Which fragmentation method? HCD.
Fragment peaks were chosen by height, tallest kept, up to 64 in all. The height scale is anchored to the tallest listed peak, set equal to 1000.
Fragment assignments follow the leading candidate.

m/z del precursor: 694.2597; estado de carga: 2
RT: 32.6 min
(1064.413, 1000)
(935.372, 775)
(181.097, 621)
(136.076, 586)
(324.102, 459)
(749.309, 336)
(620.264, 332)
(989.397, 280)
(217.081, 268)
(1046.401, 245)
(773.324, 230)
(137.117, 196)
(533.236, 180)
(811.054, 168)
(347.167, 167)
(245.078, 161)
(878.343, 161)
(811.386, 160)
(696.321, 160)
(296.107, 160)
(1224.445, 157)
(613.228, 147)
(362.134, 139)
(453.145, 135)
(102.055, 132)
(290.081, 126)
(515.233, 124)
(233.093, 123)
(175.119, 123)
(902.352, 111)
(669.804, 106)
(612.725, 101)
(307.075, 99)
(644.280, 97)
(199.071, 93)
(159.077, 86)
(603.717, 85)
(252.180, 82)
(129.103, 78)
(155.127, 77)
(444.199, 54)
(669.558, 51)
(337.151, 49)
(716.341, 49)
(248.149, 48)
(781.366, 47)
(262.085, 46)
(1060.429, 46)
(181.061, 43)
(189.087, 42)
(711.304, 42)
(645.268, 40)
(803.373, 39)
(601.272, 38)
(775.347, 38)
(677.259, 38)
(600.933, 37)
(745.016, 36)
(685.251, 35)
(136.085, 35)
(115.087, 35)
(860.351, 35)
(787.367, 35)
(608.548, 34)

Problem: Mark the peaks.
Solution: 175.119 (y1), 347.167 (y3), 533.236 (y5), 620.264 (y6), 749.309 (y7), 878.343 (y8), 935.372 (y9), 1064.413 (y10), 1224.445 (y11), 612.725 (y11²⁺), 324.102 (b2), 453.145 (b3), 1046.401 (y10-H2O), 603.717 (y11-H2O²⁺), 296.107 (a2), 685.251 (precursor-H2O²⁺), 189.087 (int. ES-CO), 199.071 (int. ES-H2O), 217.081 (int. ES), 262.085 (int. C[Carbamidomethyl]E-CO), 290.081 (int. C[Carbamidomethyl]E), 102.055 (E immonium), 136.076 (Y immonium), 613.228 (y11²⁺ isotope)

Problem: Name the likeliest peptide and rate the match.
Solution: YC[Carbamidomethyl]EGEESGEGDR, probability 0.99

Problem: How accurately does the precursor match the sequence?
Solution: Against the calculated m/z of 694.2570, the error is +3.9 ppm.

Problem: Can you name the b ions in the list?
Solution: b2 and b3.

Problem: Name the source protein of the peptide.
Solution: Protein PAXX (PAXX, Q9BUH6), residues 23 to 34.